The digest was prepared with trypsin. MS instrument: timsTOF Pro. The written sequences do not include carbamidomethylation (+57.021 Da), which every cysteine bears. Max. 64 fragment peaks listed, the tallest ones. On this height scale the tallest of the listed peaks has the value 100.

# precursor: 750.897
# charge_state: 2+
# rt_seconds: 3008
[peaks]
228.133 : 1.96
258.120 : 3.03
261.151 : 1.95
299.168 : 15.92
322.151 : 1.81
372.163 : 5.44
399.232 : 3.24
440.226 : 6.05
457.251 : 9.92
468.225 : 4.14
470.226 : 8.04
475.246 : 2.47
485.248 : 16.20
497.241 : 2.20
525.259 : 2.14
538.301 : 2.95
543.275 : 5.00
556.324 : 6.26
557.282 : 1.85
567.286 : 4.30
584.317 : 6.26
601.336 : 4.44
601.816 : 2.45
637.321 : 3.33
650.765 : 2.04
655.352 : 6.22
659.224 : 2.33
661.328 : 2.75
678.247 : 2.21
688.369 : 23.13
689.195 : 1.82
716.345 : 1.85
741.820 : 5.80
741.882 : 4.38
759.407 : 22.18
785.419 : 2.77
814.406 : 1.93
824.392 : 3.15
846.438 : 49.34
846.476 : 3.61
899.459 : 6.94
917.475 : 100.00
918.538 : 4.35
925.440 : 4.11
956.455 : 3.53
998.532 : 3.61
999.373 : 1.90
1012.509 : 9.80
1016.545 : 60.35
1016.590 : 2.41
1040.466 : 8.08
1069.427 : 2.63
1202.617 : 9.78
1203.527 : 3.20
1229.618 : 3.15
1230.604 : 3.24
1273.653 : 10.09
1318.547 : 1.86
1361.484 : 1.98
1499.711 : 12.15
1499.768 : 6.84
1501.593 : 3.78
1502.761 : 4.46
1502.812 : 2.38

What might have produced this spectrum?
INAWVASASANQIR
Confidence in the match: secure

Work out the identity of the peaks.
228.133 -> b2 | 258.120 -> int. AW | 299.168 -> b3 | 372.163 -> int. NAW | 399.232 -> y3-NH3 | 457.251 -> a4 | 468.225 -> b4-NH3 | 485.248 -> b4 | 556.324 -> a5 | 567.286 -> b5-NH3 | 584.317 -> b5 | 601.336 -> y5 | 601.816 -> y11^2+ | 655.352 -> b6 | 688.369 -> y6 | 741.882 -> parent-H2O^2+ | 759.407 -> y7 | 846.438 -> y8 | 899.459 -> y9-H2O | 917.475 -> y9 | 998.532 -> y10-H2O | 1016.545 -> y10 | 1202.617 -> y11 | 1273.653 -> y12

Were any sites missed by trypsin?
Missed sites: 0.

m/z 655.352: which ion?
m/z 655.352 is assigned as b6, that is, the first 6 residues (INAWVA), charge 1+.

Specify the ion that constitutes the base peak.
The signal at m/z 917.475 corresponds to y9, namely the last 9 residues (ASASANQIR), charge 1+.

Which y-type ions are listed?
y5, y6, y7, y8, y9, y10, y11 and y12.